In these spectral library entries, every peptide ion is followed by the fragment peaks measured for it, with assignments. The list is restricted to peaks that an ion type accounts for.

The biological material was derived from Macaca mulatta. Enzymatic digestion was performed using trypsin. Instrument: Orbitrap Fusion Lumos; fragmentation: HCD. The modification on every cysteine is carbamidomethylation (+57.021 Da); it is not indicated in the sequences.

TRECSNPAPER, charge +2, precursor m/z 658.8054
175.12	100	y1
241.13	32	b2-17
384.19	62	y3-17
401.22	27	y3
569.30	56	y5
650.30	54	precursor-17(2+)
748.31	49	b6
770.38	23	y7
888.40	40	a8
916.40	64	b8
930.41	34	y8
1059.45	69	y9
1142.49	47	b10
Estimated confidence: 99%